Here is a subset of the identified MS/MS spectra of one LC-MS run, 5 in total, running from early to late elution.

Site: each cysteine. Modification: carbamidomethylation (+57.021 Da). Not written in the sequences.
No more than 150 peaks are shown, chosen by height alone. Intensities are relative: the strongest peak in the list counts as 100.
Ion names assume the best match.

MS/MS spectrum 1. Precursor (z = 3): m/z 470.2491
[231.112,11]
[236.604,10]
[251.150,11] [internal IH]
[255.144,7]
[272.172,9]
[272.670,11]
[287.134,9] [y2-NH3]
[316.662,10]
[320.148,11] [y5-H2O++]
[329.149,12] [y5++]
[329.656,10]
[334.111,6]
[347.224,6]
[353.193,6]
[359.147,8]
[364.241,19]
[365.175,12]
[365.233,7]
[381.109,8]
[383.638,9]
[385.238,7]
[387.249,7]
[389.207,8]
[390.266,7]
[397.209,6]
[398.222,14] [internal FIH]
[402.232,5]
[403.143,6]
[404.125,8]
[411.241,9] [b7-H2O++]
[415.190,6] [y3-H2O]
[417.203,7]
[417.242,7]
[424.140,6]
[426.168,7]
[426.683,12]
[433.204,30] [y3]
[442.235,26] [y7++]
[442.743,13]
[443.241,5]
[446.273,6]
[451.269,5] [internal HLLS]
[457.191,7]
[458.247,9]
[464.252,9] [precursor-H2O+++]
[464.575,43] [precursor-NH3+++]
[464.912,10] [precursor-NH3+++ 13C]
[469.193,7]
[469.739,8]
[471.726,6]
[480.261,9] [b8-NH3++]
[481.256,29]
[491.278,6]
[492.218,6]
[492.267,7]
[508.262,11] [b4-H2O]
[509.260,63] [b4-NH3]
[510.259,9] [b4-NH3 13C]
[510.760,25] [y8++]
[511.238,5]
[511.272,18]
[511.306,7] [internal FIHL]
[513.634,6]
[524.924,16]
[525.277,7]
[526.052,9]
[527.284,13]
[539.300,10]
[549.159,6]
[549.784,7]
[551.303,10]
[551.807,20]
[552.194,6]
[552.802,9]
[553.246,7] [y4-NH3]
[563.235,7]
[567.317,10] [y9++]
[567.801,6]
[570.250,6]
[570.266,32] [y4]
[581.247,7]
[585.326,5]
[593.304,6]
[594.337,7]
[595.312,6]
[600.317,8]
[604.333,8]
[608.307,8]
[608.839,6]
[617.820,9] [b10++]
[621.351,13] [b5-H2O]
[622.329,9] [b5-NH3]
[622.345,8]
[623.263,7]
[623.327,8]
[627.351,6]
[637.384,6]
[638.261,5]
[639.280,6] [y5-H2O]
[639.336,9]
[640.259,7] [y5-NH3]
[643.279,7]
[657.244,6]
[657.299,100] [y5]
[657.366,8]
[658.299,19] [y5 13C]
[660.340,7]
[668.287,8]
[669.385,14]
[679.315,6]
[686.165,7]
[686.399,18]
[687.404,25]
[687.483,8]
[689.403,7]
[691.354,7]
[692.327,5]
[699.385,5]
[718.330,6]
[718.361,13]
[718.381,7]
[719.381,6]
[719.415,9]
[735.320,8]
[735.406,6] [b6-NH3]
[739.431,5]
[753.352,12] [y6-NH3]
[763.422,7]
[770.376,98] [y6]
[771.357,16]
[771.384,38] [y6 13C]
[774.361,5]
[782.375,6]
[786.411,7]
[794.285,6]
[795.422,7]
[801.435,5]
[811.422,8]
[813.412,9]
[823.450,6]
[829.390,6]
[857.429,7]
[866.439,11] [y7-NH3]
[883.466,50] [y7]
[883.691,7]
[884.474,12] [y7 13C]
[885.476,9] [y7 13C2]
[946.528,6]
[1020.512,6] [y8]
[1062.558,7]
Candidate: QFIHLLSHEER
Match confidence: firm
Mods: none
Monoisotopic mass: 1407.7259 Da
Mass error: -0.3 ppm
Intensity explained: 45%
Bond coverage: 8 of 10
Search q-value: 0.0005
Observed mass: 1407.725 Da

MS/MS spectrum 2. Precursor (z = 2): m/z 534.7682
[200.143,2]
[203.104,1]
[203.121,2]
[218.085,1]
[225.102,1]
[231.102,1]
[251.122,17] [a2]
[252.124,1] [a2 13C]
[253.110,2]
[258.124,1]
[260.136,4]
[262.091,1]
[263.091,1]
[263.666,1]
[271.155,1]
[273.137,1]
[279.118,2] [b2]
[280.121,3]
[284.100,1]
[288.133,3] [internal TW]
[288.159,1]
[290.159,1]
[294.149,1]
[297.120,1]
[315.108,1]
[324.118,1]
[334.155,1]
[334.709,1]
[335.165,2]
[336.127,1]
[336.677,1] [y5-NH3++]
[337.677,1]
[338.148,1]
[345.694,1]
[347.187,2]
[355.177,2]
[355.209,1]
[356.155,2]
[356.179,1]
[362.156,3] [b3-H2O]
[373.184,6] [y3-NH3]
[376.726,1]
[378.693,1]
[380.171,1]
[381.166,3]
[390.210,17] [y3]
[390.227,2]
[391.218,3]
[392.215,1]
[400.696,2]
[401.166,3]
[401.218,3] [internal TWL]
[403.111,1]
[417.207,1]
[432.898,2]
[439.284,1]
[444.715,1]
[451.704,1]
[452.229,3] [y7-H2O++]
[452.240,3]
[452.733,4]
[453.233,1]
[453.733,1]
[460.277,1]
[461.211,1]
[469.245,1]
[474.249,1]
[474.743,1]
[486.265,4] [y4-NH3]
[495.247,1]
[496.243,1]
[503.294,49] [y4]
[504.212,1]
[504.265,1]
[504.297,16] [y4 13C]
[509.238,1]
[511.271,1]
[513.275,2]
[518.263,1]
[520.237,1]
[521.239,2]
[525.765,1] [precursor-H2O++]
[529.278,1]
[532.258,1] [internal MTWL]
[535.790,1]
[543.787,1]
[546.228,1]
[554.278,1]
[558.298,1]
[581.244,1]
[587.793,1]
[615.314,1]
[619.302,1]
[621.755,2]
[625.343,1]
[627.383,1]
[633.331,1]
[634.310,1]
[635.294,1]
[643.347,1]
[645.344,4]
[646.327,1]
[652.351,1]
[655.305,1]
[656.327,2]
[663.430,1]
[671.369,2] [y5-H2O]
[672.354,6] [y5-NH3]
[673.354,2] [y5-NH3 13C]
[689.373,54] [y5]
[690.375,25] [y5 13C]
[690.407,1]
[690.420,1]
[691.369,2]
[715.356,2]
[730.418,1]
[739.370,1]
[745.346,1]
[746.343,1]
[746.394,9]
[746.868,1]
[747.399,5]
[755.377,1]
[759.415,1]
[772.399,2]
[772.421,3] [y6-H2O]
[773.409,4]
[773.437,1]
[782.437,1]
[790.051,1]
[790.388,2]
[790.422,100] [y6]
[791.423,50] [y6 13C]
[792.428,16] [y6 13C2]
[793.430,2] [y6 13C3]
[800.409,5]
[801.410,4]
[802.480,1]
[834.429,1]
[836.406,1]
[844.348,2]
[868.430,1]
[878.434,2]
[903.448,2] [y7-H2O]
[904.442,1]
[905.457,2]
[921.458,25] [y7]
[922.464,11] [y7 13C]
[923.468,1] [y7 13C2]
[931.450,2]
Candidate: FMTWLTNR
Match confidence: firm
Mods: none
Monoisotopic mass: 1067.5222 Da
Mass error: -0.4 ppm
Intensity explained: 69%
Bond coverage: 5 of 7
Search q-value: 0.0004
Observed mass: 1067.522 Da

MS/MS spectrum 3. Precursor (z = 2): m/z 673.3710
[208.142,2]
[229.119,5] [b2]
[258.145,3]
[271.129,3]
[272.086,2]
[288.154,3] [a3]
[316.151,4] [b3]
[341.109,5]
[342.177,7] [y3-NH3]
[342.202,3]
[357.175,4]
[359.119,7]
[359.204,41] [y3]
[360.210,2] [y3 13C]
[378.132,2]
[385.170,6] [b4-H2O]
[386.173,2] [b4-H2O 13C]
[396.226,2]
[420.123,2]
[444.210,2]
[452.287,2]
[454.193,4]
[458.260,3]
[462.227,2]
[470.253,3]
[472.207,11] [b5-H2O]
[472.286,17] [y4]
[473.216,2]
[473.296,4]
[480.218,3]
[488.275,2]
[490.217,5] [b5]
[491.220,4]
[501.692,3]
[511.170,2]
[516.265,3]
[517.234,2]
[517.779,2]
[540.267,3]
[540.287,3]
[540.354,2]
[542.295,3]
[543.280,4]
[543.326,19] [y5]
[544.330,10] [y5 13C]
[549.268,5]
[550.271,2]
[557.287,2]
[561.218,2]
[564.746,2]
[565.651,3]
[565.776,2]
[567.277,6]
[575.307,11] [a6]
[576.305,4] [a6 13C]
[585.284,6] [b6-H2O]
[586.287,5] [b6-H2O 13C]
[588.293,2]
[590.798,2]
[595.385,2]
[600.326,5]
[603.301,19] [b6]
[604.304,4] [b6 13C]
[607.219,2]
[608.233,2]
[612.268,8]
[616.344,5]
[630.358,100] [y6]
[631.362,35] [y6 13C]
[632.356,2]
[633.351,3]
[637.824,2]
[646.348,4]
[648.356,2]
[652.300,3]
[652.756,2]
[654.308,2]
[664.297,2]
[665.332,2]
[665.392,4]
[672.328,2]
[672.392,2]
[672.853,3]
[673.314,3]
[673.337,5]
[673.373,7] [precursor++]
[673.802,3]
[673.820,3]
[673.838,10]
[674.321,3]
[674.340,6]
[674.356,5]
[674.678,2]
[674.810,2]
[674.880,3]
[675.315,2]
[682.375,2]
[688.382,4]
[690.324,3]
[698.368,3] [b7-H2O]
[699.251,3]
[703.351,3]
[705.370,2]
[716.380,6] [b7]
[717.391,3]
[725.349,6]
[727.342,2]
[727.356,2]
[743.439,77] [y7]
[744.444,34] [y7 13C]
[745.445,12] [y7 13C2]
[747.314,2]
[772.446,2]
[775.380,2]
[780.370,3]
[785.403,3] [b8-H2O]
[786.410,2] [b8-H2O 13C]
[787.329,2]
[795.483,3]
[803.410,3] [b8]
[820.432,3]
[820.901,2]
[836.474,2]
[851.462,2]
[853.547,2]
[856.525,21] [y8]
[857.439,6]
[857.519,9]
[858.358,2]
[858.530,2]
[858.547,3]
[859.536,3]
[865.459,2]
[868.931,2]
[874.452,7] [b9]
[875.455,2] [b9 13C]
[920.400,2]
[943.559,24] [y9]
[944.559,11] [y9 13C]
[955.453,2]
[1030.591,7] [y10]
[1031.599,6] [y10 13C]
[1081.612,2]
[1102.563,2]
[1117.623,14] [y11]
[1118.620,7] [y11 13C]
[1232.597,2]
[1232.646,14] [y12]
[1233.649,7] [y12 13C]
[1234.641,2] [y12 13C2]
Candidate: IDSSSLLSAIPSR
Match confidence: firm
Mods: none
Monoisotopic mass: 1344.7249 Da
Mass error: +1.9 ppm
Intensity explained: 64%
Bond coverage: 10 of 12
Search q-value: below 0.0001
Observed mass: 1344.727 Da

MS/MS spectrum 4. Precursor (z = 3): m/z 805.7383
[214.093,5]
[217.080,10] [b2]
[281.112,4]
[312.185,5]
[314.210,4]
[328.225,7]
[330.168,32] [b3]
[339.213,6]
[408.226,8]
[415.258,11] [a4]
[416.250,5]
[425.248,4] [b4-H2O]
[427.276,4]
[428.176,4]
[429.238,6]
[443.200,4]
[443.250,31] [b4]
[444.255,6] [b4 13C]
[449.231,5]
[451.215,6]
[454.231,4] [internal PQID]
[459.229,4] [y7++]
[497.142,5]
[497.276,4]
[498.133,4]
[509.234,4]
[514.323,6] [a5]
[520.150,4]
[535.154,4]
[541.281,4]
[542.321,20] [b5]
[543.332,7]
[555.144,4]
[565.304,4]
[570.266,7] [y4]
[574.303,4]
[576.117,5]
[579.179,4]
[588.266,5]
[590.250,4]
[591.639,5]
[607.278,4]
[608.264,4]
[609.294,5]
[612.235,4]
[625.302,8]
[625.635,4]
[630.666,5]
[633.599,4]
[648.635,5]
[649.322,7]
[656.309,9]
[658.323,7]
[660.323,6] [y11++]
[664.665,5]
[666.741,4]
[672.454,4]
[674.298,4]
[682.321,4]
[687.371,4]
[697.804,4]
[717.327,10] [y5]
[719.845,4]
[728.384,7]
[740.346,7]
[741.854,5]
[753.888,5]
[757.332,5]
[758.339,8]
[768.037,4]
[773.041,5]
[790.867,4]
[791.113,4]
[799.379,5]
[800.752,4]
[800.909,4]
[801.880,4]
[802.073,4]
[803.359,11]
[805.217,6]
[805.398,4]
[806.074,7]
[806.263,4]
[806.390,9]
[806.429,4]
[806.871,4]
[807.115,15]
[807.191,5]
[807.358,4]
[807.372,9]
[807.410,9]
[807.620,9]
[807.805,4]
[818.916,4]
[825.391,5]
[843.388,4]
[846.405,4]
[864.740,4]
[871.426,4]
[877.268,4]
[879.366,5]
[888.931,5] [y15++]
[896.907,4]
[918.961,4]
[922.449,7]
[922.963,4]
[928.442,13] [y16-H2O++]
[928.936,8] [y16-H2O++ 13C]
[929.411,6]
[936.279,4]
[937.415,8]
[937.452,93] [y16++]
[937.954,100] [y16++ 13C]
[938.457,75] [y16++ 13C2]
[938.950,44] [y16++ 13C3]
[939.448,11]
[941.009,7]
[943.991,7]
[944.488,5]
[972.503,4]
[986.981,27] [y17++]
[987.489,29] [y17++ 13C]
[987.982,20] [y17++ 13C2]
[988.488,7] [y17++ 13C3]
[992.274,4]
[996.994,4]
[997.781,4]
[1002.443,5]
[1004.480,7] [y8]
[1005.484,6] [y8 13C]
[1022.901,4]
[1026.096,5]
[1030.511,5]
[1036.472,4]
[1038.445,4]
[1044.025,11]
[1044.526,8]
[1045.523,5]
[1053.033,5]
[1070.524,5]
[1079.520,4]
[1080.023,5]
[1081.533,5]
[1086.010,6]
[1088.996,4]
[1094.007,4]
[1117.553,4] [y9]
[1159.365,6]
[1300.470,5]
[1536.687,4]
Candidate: SELIVPQIDTSDISSIFEEHR
Match confidence: firm
Mods: none
Monoisotopic mass: 2414.1965 Da
Mass error: -1.4 ppm
Intensity explained: 48%
Bond coverage: 11 of 20
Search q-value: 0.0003
Observed mass: 2414.193 Da

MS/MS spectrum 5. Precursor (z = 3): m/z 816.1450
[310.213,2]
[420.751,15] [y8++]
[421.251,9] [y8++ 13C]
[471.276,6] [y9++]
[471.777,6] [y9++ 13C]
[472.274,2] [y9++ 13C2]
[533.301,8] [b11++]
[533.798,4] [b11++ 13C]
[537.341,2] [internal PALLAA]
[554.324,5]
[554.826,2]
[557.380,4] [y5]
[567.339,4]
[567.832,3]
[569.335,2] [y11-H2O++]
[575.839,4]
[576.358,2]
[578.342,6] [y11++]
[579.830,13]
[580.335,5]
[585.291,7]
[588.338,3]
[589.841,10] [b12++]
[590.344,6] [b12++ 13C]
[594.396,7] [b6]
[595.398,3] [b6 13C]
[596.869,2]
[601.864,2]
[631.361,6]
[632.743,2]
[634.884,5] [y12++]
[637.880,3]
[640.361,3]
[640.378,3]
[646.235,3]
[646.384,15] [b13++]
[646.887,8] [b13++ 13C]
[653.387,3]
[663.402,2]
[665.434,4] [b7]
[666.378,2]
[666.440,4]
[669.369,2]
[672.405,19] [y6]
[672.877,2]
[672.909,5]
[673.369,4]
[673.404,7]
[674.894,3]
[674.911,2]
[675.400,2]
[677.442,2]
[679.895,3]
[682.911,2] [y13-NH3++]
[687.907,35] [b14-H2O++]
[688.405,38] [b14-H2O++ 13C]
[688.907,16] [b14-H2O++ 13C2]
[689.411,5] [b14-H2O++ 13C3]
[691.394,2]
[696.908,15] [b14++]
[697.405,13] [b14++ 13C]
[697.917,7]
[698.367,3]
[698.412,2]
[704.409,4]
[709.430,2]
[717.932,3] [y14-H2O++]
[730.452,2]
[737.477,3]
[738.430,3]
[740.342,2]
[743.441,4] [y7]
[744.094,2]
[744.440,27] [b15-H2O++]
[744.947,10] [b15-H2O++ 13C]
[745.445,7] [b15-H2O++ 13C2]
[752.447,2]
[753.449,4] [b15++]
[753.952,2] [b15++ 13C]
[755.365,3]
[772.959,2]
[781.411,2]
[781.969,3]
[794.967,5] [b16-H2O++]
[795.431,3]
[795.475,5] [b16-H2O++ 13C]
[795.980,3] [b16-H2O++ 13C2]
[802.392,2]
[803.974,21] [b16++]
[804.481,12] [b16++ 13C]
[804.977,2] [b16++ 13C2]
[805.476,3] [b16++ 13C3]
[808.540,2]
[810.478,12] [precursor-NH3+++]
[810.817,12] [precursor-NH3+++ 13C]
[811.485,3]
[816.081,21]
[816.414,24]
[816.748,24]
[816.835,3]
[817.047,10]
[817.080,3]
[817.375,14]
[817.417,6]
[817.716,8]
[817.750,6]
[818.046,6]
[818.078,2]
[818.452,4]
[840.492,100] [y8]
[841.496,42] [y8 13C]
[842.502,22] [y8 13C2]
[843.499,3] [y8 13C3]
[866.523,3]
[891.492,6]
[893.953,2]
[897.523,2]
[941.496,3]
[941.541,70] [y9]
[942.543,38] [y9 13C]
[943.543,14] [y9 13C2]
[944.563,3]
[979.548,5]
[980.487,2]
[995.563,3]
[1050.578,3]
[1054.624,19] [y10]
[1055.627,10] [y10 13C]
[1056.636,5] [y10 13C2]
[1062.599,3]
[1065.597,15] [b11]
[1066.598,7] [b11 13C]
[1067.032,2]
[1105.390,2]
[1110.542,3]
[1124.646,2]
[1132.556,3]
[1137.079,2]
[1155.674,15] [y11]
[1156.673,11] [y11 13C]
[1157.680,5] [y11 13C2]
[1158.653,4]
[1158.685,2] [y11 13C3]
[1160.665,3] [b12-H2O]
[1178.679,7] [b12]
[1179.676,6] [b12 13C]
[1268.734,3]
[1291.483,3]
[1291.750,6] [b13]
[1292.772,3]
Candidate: AKPALLAAEEALLTITPADIAVVR
Match confidence: good
Mods: none
Monoisotopic mass: 2445.4207 Da
Mass error: -3.1 ppm
Intensity explained: 68%
Bond coverage: 11 of 23
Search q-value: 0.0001
Observed mass: 2445.413 Da

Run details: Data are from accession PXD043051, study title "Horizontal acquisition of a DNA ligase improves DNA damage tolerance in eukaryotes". Species of origin: Adineta vaga. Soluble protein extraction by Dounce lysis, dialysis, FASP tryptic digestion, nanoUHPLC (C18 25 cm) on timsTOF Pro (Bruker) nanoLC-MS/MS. Conditions of this sample: material: whole animal soluble protein extract. Peptides were generated by digestion with trypsin. Spectra from timsTOF Pro.